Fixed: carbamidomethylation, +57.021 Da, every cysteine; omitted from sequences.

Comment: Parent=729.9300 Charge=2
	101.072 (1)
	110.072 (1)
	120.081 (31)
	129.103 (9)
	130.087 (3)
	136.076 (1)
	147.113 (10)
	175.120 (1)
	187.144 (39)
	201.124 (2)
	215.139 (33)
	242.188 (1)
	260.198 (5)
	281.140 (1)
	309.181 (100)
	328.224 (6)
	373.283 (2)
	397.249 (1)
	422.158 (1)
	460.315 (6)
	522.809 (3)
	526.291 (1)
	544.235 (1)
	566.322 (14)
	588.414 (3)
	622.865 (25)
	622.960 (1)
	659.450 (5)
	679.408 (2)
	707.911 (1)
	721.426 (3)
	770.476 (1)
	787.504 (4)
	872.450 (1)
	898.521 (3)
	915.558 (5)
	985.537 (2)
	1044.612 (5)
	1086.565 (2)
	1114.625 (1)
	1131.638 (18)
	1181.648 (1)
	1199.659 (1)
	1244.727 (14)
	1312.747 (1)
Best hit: TIISEQQAKSLLK
How sure: 99%
Modified residues: none | Formula: C64H115N17O21 | Theoretical neutral mass: 1457.8453 Da | Matched intensity: 61% | Cleavages seen: 12 of 12 | Observed mass: 1457.845 Da | Order not shown by the fragments: none
Peak assignments: imm(Q) at 101.072, y1-H2O at 129.103, y1-NH3 at 130.087, y1 at 147.113, a2 at 187.144, internal-IS at 201.124, b2 at 215.139, y2-H2O at 242.188, y2 at 260.198, b3 at 328.224, y3 at 373.283, b4-H2O at 397.249, y4 at 460.315, y9++ at 522.809, b5-H2O at 526.291, y10++ at 566.322, y5 at 588.414, y11++ at 622.865, y6 at 659.450, y12++ at 679.408, p-NH3++ at 721.426, y7-NH3 at 770.476, y7 at 787.504, y8 at 915.558, y9 at 1044.612, b10 at 1086.565, y10-NH3 at 1114.625, y10 at 1131.638, b11-H2O at 1181.648, b11 at 1199.659, y11 at 1244.727, b12 at 1312.747

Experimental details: Species: Homo sapiens. Sample conditions: material: glioblastoma cell line cells. Fragmentation by HCD.